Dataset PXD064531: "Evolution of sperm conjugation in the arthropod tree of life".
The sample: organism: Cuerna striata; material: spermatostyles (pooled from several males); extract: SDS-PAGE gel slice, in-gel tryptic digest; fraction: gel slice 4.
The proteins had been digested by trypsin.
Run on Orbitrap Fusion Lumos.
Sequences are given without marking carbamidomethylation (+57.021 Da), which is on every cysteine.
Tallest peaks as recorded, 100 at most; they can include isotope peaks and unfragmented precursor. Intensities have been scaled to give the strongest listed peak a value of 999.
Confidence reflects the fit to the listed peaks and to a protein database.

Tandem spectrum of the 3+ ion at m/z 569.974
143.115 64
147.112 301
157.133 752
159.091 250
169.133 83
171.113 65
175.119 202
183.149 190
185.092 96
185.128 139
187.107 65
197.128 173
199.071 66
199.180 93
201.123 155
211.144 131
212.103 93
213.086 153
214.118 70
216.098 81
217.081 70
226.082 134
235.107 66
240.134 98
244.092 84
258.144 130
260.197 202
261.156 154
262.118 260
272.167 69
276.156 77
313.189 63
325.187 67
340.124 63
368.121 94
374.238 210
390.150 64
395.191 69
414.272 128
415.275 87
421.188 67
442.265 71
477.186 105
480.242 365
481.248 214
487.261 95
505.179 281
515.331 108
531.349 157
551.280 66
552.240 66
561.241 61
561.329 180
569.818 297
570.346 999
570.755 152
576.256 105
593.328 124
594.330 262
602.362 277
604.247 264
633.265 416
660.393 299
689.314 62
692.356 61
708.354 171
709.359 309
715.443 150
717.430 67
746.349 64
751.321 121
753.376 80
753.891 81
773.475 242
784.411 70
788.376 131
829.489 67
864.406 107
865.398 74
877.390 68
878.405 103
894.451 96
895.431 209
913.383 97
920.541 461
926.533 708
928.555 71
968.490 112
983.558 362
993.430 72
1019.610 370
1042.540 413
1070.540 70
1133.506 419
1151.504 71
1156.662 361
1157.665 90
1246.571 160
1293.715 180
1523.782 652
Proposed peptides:
1. ALN[+0.9840]DHHVFLEGTILK (fair, 75%)
2. ALN[+0.9840]DHHVFLEGTLLK (speculative, 20%)
Leucine and isoleucine cannot be told apart here.
Peak annotations, taking the likeliest candidate:
ion	m/z
y1+	147.112
y2+	260.197
y5+	531.349
y6+	660.393
y7+	773.475
y8+	920.541
y9+	1019.610
y10+	1156.662
y13+	1523.782
b2+	185.128
b5+	552.240
a2+	157.133
internal-N[+0.9840]DH	368.121
internal-DHH	390.150
internal-N[+0.9840]DHH	505.179
y10+ isotope	1157.665